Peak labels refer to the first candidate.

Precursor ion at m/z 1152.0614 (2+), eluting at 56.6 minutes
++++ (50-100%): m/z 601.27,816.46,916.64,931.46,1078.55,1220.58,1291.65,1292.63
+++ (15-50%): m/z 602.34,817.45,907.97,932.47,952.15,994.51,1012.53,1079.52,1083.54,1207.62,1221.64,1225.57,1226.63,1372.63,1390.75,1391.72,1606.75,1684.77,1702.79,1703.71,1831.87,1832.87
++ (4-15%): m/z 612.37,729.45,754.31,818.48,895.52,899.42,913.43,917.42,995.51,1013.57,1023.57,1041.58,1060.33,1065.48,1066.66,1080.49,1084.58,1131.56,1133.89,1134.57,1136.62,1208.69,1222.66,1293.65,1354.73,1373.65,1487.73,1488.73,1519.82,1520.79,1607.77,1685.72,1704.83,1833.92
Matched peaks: y5 at 601.27; y6 at 729.45; y7 at 816.46; y8 at 931.46; y9 at 1078.55; y11 at 1220.58; y12 at 1291.65; y13 at 1390.75; y14 at 1519.82; y15 at 1606.75; y17 at 1831.87; y17++ at 916.64; y18++ at 952.15; b9 at 913.43; b10 at 1012.53; b11 at 1083.54; b13 at 1225.57; b14 at 1372.63; b15 at 1487.73; b17 at 1702.79; y10-H2O at 1131.56; b9-H2O at 895.52; b10-H2O at 994.51; b11-H2O at 1065.48; b12-H2O at 1136.62; b13-H2O at 1207.62; b14-H2O at 1354.73; b17-H2O at 1684.77; y5 isotope at 602.34; y7 isotope at 817.45; y8 isotope at 932.47; b10 isotope at 1013.57; y9 isotope at 1079.52; b11 isotope at 1084.58; b13-H2O isotope at 1208.69; y11 isotope at 1221.64; b13 isotope at 1226.63; y12 isotope at 1292.63; y13 isotope at 1391.72; b15 isotope at 1488.73; y14 isotope at 1520.79; y15 isotope at 1607.77; b17 isotope at 1703.71; y17 isotope at 1832.87
Leading candidate: IATDAPQSEVAAAFDSQPESIR 99%
Mods: none | Monoisotopic mass: 2302.1077 Da | Explained intensity: 87% | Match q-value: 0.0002 | Order not shown by the fragments: I1-D4, P6-Q7, P18-R22

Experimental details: The sample material stems from Haloferax volcanii. The digest was prepared with trypsin. The measurements used LTQ Orbitrap Velos as the mass spectrometer and CID for fragmentation. The fragment scans are low resolution (about ±0.5 m/z).